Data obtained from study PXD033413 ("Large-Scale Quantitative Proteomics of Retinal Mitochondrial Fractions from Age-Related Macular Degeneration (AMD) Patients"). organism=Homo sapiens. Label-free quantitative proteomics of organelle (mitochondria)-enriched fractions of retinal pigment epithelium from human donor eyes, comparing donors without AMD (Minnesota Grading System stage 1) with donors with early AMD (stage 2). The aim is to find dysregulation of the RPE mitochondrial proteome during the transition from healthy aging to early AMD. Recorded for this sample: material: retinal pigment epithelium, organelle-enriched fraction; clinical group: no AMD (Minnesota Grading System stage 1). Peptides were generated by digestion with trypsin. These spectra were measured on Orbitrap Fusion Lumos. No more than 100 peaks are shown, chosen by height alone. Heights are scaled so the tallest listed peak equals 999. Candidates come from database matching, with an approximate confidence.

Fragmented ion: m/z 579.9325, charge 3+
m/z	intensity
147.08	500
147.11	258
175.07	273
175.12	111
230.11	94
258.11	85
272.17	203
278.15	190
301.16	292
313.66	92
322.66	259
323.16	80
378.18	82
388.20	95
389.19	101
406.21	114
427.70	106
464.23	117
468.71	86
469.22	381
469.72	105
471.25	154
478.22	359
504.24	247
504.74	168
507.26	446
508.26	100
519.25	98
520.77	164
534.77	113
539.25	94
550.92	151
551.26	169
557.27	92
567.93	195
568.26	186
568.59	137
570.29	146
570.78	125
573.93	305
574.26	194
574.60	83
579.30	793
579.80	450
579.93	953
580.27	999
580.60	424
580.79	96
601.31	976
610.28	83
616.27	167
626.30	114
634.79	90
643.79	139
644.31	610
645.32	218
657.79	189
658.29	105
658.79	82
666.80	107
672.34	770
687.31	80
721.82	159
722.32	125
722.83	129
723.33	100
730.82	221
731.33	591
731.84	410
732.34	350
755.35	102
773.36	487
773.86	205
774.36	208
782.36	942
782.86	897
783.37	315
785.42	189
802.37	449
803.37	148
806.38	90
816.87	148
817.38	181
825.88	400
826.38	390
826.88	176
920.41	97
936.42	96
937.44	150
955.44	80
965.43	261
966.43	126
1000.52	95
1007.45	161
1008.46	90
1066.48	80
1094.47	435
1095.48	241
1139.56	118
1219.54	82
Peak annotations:
a2	147.08
y1	147.11
b2	175.07
int TQ	230.11
b3-H2O	258.11
y2	278.15
y5-H2O++	313.66
y5++	322.66
y5++ M+1	323.16
y6-H2O++	378.18
y3-H2O	388.20
y3-NH3	389.19
y3	406.21
y7++	468.71
y4	507.26
y4 M+1	508.26
b5	519.25
y14+++	550.92
y14+++ M+1	551.26
prec-H2O+++	573.93
prec-H2O+++ M+1	574.26
prec-H2O+++ M+2	574.60
prec+++	579.93
y10++	610.28
b11++	616.27
y5-H2O	626.30
y5	644.31
y5 M+1	645.32
b12-H2O++	657.79
b12-H2O++ M+1	658.29
b12++	666.80
b13-H2O++	721.82
b13-H2O++ M+1	722.32
y12-H2O++	722.83
y12-H2O++ M+1	723.33
b13++	730.82
b7	731.33
b7 M+1	732.34
y6-H2O	755.35
y6	773.36
y6 M+1	774.36
y13++	782.36
y13++ M+1	782.86
y13++ M+2	783.37
b8	802.37
b8 M+1	803.37
y14-H2O++	816.87
y14-H2O++ M+1	817.38
y14++	825.88
y14++ M+1	826.38
y14++ M+2	826.88
y7	936.42
a9	937.44
b9	965.43
b9 M+1	966.43
a10	1066.48
b10	1094.47
b10 M+1	1095.48
y10	1219.54
Possible peptides:
#1 SSTSRPDAYEHTQMK (0.99)
Formula: C71H112N22O27S
Error: -1.8 ppm
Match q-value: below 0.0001
Precursor neutral mass: 1736.776 Da
Residues the ladder does not order: T3-R5, P6-D7
Looks chimeric with: KSNIHC(cam)NTIAPNAGSR, 3+, precursor 580.62. Ions: y1 175.12, y6 601.31, y7 672.34, y8 785.42, b8 955.44, y10 1000.52, b10 1139.56